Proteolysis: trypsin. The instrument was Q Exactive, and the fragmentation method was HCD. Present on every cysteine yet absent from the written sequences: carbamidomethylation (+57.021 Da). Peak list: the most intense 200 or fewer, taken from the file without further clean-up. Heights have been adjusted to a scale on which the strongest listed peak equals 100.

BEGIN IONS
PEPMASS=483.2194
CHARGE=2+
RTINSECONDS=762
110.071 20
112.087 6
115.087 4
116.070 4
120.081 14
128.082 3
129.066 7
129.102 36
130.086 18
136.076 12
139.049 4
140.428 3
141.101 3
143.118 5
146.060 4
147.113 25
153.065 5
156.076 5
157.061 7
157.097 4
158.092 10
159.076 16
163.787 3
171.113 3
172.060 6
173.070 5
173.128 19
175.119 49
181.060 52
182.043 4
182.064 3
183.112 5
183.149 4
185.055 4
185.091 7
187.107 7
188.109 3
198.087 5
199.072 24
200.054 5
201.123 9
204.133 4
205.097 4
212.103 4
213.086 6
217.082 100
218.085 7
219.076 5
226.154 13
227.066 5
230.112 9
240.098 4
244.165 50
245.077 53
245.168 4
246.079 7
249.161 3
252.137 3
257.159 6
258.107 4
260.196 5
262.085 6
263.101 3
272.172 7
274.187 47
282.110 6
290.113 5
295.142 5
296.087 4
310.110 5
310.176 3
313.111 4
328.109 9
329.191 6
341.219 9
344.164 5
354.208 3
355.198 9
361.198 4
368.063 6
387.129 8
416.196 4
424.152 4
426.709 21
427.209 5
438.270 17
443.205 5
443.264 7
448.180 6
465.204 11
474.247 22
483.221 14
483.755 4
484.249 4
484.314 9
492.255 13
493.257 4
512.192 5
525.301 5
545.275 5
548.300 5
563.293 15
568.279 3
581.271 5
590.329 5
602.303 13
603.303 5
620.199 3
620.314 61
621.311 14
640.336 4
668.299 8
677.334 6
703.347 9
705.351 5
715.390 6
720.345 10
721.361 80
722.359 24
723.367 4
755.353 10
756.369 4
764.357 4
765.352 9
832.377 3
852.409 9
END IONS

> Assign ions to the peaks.
217.082 (a2+), 721.361 (y6+), 620.314 (y5+), 245.077 (b2+), 175.119 (y1+), 274.187 (y2+), 722.359 (y6+ isotope), 474.247 (y3-H2O+), 563.293 (y4+), 483.221 (prec++), 492.255 (y3+), 158.092 (y1-NH3+), 703.347 (y6-H2O+), 230.112 (internal TGA), 246.079 (b2+ isotope), 218.085 (a2+ isotope), 257.159 (y2-NH3+), 112.087 (imm(R-NH3)), 448.180 (internal TGAW[Dioxidation]), 227.066 (b2-H2O+), 212.103 (internal TGA-H2O), 493.257 (y3+ isotope), 723.367 (y6+ 2nd isotope)

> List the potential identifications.
DETGAW[Dioxidation]VR
Confidence: highly likely

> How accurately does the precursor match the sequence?
The deviation from the calculated m/z of 483.2198 is -0.8 ppm.

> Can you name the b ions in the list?
b2.